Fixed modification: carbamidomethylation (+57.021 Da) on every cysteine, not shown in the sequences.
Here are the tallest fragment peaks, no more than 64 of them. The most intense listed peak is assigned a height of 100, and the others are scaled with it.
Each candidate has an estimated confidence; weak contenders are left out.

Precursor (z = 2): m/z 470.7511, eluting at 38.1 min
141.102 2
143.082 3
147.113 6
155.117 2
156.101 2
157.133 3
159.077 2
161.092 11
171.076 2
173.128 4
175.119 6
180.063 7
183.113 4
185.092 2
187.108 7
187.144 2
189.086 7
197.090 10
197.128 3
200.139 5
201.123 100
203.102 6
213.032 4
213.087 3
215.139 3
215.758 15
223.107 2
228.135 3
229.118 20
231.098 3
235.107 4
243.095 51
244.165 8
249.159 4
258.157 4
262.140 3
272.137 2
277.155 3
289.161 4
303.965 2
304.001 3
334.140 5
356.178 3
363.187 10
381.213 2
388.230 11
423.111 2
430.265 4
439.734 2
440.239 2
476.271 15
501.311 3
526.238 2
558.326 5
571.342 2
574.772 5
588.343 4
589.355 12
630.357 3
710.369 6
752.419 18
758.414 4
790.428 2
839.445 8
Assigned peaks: y1 at 147.11; a2 at 161.09; b2-H2O at 171.08; b2 at 189.09; y2 at 262.14; b3-H2O at 334.14; y3 at 363.19; y4 at 476.27; y5-H2O at 571.34; y5 at 589.36; y6 at 752.42; y7 at 839.45
Likeliest peptide: TSYILTDK, probability 0.99
Modifications: none; Formula: C42H69N9O15; Mass error: -3.9 ppm; Cleavages seen: 7 of 7; Protein's organism: Bos taurus

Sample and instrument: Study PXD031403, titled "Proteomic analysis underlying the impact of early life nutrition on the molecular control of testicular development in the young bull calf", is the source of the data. The sample comes from Bos taurus. Proteolysis was carried out with trypsin. Peptides were fragmented with HCD and the spectra were recorded on Q Exactive.